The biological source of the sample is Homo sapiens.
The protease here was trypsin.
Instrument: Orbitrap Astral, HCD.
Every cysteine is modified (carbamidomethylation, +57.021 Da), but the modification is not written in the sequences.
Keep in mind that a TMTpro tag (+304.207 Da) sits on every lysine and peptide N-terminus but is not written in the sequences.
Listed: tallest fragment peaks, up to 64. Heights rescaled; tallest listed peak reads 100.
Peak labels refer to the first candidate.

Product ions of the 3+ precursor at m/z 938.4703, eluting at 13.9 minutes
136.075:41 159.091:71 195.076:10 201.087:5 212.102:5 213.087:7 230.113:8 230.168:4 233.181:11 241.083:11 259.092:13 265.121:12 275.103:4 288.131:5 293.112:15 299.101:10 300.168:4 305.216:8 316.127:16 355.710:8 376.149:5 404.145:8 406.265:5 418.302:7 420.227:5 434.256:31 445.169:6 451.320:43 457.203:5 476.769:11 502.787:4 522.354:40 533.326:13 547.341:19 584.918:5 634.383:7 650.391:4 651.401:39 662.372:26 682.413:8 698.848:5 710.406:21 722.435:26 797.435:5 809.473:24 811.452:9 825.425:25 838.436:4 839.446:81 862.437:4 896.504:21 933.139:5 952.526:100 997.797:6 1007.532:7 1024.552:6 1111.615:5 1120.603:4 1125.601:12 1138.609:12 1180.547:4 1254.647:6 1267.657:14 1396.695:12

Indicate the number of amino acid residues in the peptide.
Residue count: 18.

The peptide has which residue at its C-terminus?
Residue: lysine (K).

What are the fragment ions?
451.32 y1 +K | 522.35 y2 +A | 651.40 y3 +E | 722.44 y4 +A | 809.47 y5 +S | 896.50 y6 +S | 1024.55 y7 +Q | 1125.60 y8 +T | 1254.65 y9 +E | 434.26 b1 +E | 547.34 b2 +L | 710.41 b3 +Y | 839.45 b4 +E | 952.53 b5 +L | 1138.61 b6 +W | 1267.66 b7 +E | 1396.70 b8 +E | 634.38 y3-NH3 | 1007.53 y7-NH3 | 1120.60 b6-H2O | 406.27 a1 | 682.41 a3 | 811.45 a4 | 201.09 internal-AE | 212.10 internal-TQ-H2O | 230.11 internal-TQ | 241.08 internal-EE-H2O | 259.09 internal-EE | 275.10 internal-YE-H2O | 293.11 internal-YE | 300.17 internal-LW | 316.13 internal-WE | 445.17 internal-WEE | 136.08 immonium Y | 159.09 immonium W | 305.22 tag ion

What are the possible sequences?
ELYELWEEYETQSSAEAK, 99%

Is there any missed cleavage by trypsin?
Zero.

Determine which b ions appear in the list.
b1, b2, b3, b4, b5, b6, b7 and b8.

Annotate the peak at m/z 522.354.
You are looking at y2 at m/z 522.354, which corresponds to the last 2 residues (AK), charge 1+.

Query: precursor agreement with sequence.
The calculated value is m/z 938.4719, and the resulting error is -1.8 ppm.